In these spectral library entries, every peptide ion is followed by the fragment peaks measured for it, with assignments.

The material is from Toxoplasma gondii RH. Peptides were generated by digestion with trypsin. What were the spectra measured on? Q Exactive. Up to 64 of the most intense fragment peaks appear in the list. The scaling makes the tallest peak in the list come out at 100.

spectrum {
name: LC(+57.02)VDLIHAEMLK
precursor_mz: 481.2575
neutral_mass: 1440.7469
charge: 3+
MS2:
101.0711 26,
102.0552 13 "immonium E",
104.0531 39 "immonium M",
110.0714 71 "immonium H",
120.0810 54,
129.1025 100 "y1-H2O",
130.0867 50 "y1-NH3",
131.1182 74,
133.0430 24 "immonium C(cam)",
136.0760 33,
141.1023 15,
143.1183 26,
147.1131 60 "y1",
157.1340 30,
159.0912 20,
169.0969 12,
173.1287 12,
175.1197 38,
178.0532 11,
185.1285 15,
185.1649 12,
187.1447 67,
201.0875 12,
201.1237 23,
209.1033 17,
210.0257 17,
212.0413 12,
215.0845 14,
215.1037 12,
215.1401 12,
229.1192 15,
232.1118 96,
244.1662 17,
246.1272 12 "a2",
251.1501 11,
253.0936 14,
257.0963 11,
260.1075 17,
260.1973 17 "y2",
272.1731 19,
274.1227 28 "b2",
288.2034 45,
316.1708 19,
328.1901 17 "int VDL",
338.1458 16 "int HAE",
364.6939 20 "y6 2+",
366.1783 12,
375.1334 47 "int C(+57.02)VD",
469.1856 22 "int HAEM",
488.2195 19 "b4",
520.2723 21,
582.2739 25,
587.3936 28,
591.3182 37 "y5",
614.2995 13,
619.3095 15,
679.3388 20,
695.3558 11,
728.3781 70 "y6",
778.4057 17,
810.3846 18,
841.4641 26 "y7",
955.4964 11,
1069.5796 22 "y9"
}
Estimated probability: 99%

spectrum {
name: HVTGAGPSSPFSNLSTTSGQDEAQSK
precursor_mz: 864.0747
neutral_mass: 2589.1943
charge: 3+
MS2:
185.0929 10 "int PS",
202.0831 13 "int SN",
209.1403 57 "a2",
210.0259 9,
217.1345 40 "int PF-CO",
234.1454 41 "y2",
237.1351 75 "b2",
244.1657 9,
245.1286 22 "int PF",
254.1146 9 "int PSS-H2O",
272.1245 9 "int PSS",
272.1723 11,
276.1479 9,
314.1520 19 "int SPF-H2O",
315.1648 11,
332.1616 17 "int SPF",
338.1840 11 "b3",
344.1945 17 "y3-H2O",
345.1771 16 "y3-NH3",
362.2054 25 "y3",
379.6826 17,
388.6876 18 "b9-H2O 2+",
428.1936 23,
433.2425 42 "y4",
437.2167 12 "b10-H2O 2+",
446.2059 29 "int PFSN",
466.2414 40 "b5",
523.2656 38 "b6",
559.2865 19 "int PFSNL",
562.2839 33 "y5",
563.2773 11 "b12 2+",
602.2797 9,
611.2863 10 "b13-H2O 2+",
646.3146 11,
676.8385 18 "b14 2+",
677.3196 46 "y6",
689.3453 16 "b8-H2O",
707.3481 25 "b8",
757.8605 9,
758.3589 25,
766.3795 10,
776.3710 72 "b9-H2O",
788.3359 9 "y7-NH3",
794.3822 90 "b9",
805.3686 9 "y7",
845.3669 9 "y8-NH3",
862.3922 75 "y8",
931.4241 10 "y9-H2O",
949.4234 80 "y9",
1038.5068 30 "b11",
1050.4728 54 "y10",
1107.5203 19 "b12-H2O",
1116.5247 18,
1125.5439 17 "b12",
1126.5244 10,
1151.5227 52 "y11",
1185.5160 15,
1202.5219 12,
1220.5353 12 "y12-H2O",
1221.5464 20,
1238.5551 100 "y12",
1316.5992 9,
1352.6708 22 "b14",
1439.6849 10 "b15"
}
Estimated probability: 99%

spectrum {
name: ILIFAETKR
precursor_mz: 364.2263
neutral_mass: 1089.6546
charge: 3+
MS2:
84.0443 2 "immonium E-H2O",
84.0808 3 "immonium K-NH3",
85.0107 3,
86.0965 100 "immonium L/I",
92.0165 6,
102.0551 1 "immonium E",
120.0809 18 "immonium F",
129.1024 9,
134.9933 1,
136.0761 1,
175.1196 11 "y1",
191.1182 3 "int FA-CO",
199.1807 22 "a2",
210.0258 11,
210.4425 1,
219.1134 1 "int FA",
227.1753 6 "b2",
233.1654 8 "int IF-CO",
261.1609 1 "int IF",
302.6740 2 "y5 2+",
376.2068 3 "y6 2+",
404.2648 4 "y3",
533.3055 6 "y4",
604.3416 18 "y5",
751.4102 15 "y6"
}
Estimated probability: 99%